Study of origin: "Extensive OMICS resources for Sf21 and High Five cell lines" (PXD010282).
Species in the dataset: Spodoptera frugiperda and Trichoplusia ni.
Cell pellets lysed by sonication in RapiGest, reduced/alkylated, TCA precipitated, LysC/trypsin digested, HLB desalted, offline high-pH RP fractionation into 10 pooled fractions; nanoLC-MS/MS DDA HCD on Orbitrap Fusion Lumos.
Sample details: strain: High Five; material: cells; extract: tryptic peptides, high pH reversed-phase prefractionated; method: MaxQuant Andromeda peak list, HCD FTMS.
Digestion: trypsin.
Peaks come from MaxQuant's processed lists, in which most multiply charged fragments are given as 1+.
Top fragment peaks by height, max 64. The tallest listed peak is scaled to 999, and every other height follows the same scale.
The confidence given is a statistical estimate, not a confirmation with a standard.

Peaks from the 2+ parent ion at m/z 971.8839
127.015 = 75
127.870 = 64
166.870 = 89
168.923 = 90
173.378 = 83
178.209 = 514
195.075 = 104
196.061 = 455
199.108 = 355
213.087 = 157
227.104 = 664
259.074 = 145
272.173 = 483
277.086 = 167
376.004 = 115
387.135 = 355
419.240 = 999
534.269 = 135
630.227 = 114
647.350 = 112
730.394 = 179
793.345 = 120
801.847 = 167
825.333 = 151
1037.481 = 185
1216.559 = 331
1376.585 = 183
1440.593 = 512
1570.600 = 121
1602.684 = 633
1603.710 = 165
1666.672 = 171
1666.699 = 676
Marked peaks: y3 = 419.240, y13-CH4SO = 1602.684, y11 = 1440.593, y2 = 272.173, internal PEC(cam) = 387.135, y10-CH4SO = 1216.559, y8 = 1037.481, y11-CH4SO = 1376.585, y6-CH4SO = 730.394, y13 = 1666.672, b2 = 277.086, b2-CH4SO = 213.087, y13-NH3 2+ = 825.333, b2-H2O = 259.074, y4 = 534.269, y5 = 647.350
Best candidate: EM(ox)PEC(cam)NENEM(ox)LDFPR
Posterior probability: 99%
Elemental formula: C78H119N21O31S3
Monoisotopic mass: 1941.7543 Da
Error: -0.5 ppm
Explained intensity: 55%
Bond coverage: 7 of 14
Protein: SPARC (LOC113493345, A0A7E5VFQ8)
Residues: 182-196
Taxon: Trichoplusia ni